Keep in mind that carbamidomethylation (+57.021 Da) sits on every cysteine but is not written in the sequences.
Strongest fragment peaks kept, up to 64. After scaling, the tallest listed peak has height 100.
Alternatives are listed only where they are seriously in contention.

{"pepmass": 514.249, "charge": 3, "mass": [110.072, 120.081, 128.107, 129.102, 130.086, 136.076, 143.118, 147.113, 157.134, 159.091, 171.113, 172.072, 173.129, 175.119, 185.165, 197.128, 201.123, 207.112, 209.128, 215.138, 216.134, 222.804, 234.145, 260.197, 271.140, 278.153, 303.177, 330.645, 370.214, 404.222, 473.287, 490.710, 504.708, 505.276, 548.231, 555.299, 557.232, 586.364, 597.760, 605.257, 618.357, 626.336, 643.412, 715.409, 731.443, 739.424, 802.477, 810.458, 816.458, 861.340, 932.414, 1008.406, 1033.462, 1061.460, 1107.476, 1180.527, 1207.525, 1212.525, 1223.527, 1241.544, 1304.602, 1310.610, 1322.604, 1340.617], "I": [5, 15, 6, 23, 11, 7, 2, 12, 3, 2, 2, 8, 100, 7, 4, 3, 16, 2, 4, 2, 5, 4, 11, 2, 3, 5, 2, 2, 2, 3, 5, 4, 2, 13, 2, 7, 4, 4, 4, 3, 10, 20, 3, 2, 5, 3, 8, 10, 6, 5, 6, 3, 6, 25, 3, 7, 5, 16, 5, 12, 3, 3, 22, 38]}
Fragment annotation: y1+ +K = 147.113 | y2+ +S = 234.145 | y11+ = 1241.544 | y12+ +V = 1340.617 | b2+ +SI = 201.123 | b9+ = 932.414 | b10+ +E = 1061.460 | y1-H2O+ = 129.102 | y1-NH3+ = 130.086 | y2-H2O+ = 216.134 | y11-H2O+ = 1223.527 | y12-H2O+ = 1322.604 | a2+ = 173.129 | a10+ = 1033.462 | H immonium = 110.072 | F immonium = 120.081
Interpretation: SIVGAHSIEEFVSK, carrying a calcium ion in place of two protons (+37.947 Da) at an undetermined site, probability 40%
Precursor neutral mass: 1539.725 Da

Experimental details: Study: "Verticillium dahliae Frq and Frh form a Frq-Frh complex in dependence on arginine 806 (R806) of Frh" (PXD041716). Species: Verticillium dahliae JR2. The sample: strain: JR2; material: mycelium; medium: simulated xylem medium; time: 2 days; extract: GFP pull-down eluate. The proteins had been digested by trypsin. Instrument of acquisition: Q Exactive HF. The software merged each recognised isotope cluster into one peak at charge 1.